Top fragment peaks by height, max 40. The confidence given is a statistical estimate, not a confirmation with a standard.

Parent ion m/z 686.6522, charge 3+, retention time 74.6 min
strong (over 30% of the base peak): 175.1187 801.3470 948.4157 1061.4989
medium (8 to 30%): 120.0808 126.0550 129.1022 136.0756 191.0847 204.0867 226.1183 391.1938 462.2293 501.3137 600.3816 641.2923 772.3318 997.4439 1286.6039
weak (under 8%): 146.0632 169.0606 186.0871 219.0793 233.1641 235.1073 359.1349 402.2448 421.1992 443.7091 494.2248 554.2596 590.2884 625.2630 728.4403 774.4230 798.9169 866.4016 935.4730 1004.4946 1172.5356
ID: MSYKDFPQLFN(-17.03)GGQATDR (likely)
Ions assigned:
mz,ion
120.0808,immonium F
136.0756,immonium Y
175.1187,y1
186.0871,internal GQ
191.0847,a2
219.0793,b2
226.1183,internal PQ
359.1349,internal FN(-17.03)GG
391.1938,y3
462.2293,y4
494.2248,internal SYKD
554.2596,internal YKDF
590.2884,y5
625.2630,b5
772.3318,b6
801.3470,y8
948.4157,y9
997.4439,b8
1061.4989,y10
1172.5356,y11-NH3
1286.6039,y12

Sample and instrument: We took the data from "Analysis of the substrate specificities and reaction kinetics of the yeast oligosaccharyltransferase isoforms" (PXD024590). The sample originates from Saccharomyces cerevisiae. Sample details: strain: BY4742 derivative; material: purified oligosaccharyltransferase complex; genotype: OST3 complex only (ost6 deletion, OST3 overexpression, OST4-1D4 tag); extract: tryptic peptides, EndoH deglycosylated. The protein sample was treated with trypsin for digestion. Instrument and fragmentation method: Q Exactive, HCD.